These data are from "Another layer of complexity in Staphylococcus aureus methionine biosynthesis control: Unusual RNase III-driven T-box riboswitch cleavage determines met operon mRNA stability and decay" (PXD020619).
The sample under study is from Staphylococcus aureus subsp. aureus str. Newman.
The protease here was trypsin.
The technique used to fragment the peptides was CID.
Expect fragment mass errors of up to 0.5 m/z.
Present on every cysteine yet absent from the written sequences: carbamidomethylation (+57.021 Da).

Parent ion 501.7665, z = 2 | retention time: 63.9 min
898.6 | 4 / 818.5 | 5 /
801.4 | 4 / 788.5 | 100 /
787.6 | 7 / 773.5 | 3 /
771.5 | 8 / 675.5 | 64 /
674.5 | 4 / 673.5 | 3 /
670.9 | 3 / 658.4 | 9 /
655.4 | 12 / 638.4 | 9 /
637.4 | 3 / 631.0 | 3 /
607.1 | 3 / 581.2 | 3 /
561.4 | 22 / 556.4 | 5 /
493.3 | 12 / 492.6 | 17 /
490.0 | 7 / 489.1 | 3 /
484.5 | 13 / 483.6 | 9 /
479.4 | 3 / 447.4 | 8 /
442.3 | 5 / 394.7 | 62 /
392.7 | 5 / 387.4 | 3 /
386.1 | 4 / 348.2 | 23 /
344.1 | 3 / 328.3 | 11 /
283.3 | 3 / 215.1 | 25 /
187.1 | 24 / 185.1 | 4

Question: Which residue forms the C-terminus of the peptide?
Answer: Arginine, i.e. R.

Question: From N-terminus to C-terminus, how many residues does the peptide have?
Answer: A total of 8 residues.

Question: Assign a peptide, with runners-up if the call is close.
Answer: DVLNNVYR[Label:13C(6)15N(4)] (almost certain, 99%)

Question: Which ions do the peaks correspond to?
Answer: [(185.1, "y1"), (187.1, "a2"), (215.1, "b2"), (328.3, "b3"), (348.2, "y2"), (394.7, "y6^2"), (442.3, "b4"), (447.4, "y3"), (492.6, "precursor-H2O^2"), (556.4, "b5"), (561.4, "y4"), (637.4, "b6-H2O"), (638.4, "b6-NH3"), (655.4, "b6"), (658.4, "y5-NH3"), (675.5, "y5"), (771.5, "y6-NH3"), (788.5, "y6"), (801.4, "b7-NH3"), (818.5, "b7")]

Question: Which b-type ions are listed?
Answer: b2, b3, b4, b5, b6 and b7.

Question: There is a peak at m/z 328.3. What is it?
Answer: Peak at m/z 328.3, assigned b3: the first 3 residues (DVL), charge 1+.

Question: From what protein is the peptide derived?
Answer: UPF0297 protein NWMN_1518 (NWMN_1518, A6QHF8), residues 22 to 29.